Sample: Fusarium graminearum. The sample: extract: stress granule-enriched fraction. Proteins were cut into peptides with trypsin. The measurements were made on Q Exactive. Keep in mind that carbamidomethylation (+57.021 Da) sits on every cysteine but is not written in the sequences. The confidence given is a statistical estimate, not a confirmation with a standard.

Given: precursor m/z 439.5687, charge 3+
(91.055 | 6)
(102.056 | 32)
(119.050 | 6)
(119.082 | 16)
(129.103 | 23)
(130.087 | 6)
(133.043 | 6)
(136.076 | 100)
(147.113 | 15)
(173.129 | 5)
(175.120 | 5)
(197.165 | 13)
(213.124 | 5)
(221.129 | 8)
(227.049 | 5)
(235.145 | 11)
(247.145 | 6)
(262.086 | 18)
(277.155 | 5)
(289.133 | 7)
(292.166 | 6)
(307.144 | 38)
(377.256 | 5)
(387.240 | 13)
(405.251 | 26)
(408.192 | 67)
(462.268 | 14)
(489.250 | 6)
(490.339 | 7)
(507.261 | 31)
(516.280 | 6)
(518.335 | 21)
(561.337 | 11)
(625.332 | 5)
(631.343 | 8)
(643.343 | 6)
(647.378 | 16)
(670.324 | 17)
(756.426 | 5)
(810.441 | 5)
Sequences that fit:
1. KYIIEYVTCK (0.99)
PTMs: only the fixed ones
Chemical formula: C61H97N13O17S
Theoretical neutral mass: 1315.6846 Da
Precursor mass error: -0.3 ppm
Backbone bonds with an ion: 8 of 9
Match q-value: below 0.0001
Protein: Translation initiation factor IF2/IF5 domain-containing protein (FUG_LOCUS179050, A0A2H3GNT0)
Protein positions: 274-283
Organism: Gibberella zeae
Measured neutral mass: 1315.684 Da
Fragment ions:
immonium E 102.056
y1-H2O 129.103
y1-NH3 130.087
immonium C(cam) 133.043
immonium Y 136.076
y1 147.113
internal TC 262.086
internal YI 277.155
y2-H2O 289.133
b2 292.166
y2 307.144
a3 377.256
b3-H2O 387.240
b3 405.251
y3 408.192
y4-H2O 489.250
a4 490.339
y4 507.261
b4 518.335
b5 647.378
y5 670.324
b6 810.441